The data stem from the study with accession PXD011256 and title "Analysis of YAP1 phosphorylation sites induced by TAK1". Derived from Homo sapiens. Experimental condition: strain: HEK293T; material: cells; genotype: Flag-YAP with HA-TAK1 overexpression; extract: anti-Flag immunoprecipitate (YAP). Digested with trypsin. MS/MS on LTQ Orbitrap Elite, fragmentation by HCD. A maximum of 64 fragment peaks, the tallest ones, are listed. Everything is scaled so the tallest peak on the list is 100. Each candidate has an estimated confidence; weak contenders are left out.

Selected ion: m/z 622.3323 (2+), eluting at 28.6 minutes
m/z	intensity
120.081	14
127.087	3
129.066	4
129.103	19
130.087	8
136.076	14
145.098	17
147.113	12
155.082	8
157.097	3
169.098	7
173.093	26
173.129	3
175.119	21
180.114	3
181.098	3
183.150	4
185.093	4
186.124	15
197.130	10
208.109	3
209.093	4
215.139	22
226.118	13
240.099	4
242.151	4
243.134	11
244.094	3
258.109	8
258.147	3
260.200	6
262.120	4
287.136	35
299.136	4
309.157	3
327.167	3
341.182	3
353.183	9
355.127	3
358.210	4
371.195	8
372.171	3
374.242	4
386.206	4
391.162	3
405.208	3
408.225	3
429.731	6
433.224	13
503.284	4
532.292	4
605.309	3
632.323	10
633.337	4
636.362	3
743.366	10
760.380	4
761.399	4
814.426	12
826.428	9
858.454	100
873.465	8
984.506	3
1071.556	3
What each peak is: 147.113 y1 +K, 260.200 y2 +L, 374.242 y3 +N, 503.284 y4 +E, 632.323 y5 +E, 760.380 y6 +Q, 873.465 y7 +L, 243.134 b2 +LE, 371.195 b3 +Q, 129.103 y1-H2O, 130.087 y1-NH3, 743.366 y6-NH3, 984.506 y8-NH3, 353.183 b3-H2O, 215.139 a2
Possible peptides:
1. LEQLQEENLK, probability 99%
Modified residues: none; Organism: Homo sapiens; Specificity: one end was not made by the enzyme; Order not fixed by the main ion series: L1-E2